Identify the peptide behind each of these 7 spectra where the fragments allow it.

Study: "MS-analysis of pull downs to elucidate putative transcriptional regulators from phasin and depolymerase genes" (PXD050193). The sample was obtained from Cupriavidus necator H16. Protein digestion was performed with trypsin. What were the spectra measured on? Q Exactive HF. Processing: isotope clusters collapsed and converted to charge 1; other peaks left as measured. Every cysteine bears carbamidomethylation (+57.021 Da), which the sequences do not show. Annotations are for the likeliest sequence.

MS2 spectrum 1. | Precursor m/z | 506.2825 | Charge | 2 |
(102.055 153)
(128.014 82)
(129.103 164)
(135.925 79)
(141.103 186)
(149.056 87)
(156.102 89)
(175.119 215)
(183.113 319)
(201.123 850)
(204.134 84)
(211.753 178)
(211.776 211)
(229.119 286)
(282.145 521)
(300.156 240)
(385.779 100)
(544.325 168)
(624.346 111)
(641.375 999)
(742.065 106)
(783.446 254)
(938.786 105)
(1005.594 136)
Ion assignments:
102.06	a1
175.12	y1
201.12	a2
229.12	b2
282.15	b3-H2O
300.16	b3
544.33	y5
624.35	y6-NH3
641.38	y6
783.45	y8
Proposed peptide: EVAAPAGQLR, highly likely, 95%
Matched intensity: 66% | Order taken from the database: E1-V2, A6-L9

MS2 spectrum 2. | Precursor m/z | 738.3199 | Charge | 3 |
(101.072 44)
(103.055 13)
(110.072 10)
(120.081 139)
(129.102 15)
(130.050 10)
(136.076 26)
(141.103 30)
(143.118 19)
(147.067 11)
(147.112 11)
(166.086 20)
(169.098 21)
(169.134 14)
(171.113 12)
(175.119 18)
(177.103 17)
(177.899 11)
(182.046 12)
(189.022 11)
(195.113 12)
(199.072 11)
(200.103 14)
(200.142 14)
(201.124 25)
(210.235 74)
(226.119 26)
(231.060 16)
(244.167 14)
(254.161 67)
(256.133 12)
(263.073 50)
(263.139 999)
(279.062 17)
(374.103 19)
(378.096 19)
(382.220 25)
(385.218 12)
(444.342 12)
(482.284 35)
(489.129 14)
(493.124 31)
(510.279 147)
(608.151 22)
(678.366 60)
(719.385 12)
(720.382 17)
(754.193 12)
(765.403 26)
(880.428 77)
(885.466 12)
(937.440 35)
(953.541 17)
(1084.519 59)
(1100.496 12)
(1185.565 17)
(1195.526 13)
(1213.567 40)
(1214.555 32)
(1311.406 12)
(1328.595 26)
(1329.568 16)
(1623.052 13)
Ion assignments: none
Proposed peptide: no reliable match

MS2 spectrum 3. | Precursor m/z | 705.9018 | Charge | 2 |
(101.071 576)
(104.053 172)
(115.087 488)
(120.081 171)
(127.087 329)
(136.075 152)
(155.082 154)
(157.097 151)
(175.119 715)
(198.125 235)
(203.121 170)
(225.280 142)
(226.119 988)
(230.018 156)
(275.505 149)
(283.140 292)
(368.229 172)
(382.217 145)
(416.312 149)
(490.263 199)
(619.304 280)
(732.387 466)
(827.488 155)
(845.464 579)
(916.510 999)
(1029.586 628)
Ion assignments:
101.07	Imm-Q
127.09	int(GP-CO)
155.08	int(GP)
157.10	b2
175.12	y1
198.13	int(PQ-CO)
226.12	int(PQ)
283.14	int(GPQ)
490.26	y4
619.30	y5
732.39	y6
845.46	y7
916.51	y8
1029.59	y9
Proposed peptide: VGPQLALLESLDR, almost certain, 99%
Matched intensity: 75% | Protein: Acyl-CoA dehydrogenase (H16_A1530, Q0KBF9) | Location: 598-610 | Taxon: Cupriavidus necator | Order taken from the database: V1-G2, P3-Q4, S10-D12

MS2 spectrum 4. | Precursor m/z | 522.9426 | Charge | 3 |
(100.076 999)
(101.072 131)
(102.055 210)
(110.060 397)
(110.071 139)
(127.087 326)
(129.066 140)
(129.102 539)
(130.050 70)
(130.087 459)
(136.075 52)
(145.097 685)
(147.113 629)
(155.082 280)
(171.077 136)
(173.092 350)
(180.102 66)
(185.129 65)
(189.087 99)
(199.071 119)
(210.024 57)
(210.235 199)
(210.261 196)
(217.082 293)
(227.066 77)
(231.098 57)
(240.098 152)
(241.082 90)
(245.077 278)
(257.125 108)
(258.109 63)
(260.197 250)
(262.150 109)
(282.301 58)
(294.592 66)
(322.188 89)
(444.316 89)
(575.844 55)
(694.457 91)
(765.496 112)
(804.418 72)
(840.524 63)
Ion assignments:
101.07	Imm-Q
102.06	Imm-E
110.07	Imm-H
129.10	y1-H2O
130.09	y1-NH3
145.10	a2
147.11	y1
155.08	b2-H2O
173.09	b2
260.20	y2
322.19	int(AHL)
444.32	y4
694.46	y6
765.50	y7
Proposed peptide: ATDEEQQAHLALLK, highly likely, 90%
Matched intensity: 48% | Protein: DNA polymerase III subunit epsilon (dnaQ, Q0K8W5) | Location: 208-221 | Taxon: Cupriavidus necator | Order taken from the database: A1-T2, D3-Q7, H9-L10, A11-L12

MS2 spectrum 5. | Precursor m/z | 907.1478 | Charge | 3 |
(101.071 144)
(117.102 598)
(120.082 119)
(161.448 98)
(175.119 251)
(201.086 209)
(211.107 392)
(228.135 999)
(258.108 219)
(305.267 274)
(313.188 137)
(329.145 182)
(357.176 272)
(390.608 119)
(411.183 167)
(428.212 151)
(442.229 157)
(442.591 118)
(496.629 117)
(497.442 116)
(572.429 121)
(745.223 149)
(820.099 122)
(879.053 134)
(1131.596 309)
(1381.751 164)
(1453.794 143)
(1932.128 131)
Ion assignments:
101.07	Imm-Q
175.12	y1
201.09	int(EA)
211.11	b2-NH3
228.14	b2
258.11	int(QE)
313.19	int(ALQ)
329.15	int(QEA)
357.18	b3
411.18	b4-NH3
428.21	b4
442.23	int(QEAL)
1131.60	y10
1381.75	y12
Proposed peptide: VQEALQALDAEVAHIEQETGSIVLR, highly likely, 90%
Matched intensity: 61% | Protein: Hypothetical membrane associated protein (H16_A0454, Q0KEG7) | Location: 166-190 | Taxon: Cupriavidus necator | Order taken from the database: V1-Q2, L5-A13, H14-I15, E16-L24

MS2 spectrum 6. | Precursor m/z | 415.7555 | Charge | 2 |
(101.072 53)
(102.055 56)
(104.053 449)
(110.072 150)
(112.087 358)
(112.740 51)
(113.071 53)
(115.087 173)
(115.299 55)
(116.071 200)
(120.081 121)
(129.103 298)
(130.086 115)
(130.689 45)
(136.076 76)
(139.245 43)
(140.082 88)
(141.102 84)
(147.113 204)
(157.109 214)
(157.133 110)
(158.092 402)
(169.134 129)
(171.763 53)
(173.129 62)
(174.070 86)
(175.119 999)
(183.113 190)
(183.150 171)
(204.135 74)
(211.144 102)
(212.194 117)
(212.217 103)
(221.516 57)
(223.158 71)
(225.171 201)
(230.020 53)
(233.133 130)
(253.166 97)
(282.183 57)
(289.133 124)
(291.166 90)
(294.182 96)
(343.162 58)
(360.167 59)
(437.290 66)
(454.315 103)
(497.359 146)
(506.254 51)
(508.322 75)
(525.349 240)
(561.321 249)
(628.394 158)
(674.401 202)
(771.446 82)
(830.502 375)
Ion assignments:
104.05	Imm-M
112.09	Imm-R-NH3
157.11	y1-H2O
158.09	y1-NH3
175.12	y1
253.17	b2-NH3
289.13	y2-NH3
360.17	y3-NH3
437.29	b4-NH3
454.32	b4
497.36	a5
508.32	b5-NH3
525.35	b5
561.32	y5
674.40	y6
830.50	precursor
Proposed peptide: RLALAMR, highly likely, 95%
Matched intensity: 50% | Protein: Small ribosomal subunit protein uS7 (rpsG, Q0K610) | Location: 96-102 | Taxon: Cupriavidus necator | Order taken from the database: A3-L4

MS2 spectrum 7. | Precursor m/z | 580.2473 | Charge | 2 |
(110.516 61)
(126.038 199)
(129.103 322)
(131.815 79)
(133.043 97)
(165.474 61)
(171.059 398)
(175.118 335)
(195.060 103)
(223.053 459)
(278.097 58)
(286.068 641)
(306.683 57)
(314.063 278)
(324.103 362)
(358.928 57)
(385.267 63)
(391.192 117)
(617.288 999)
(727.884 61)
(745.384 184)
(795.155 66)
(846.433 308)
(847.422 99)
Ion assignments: none
Proposed peptide: unknown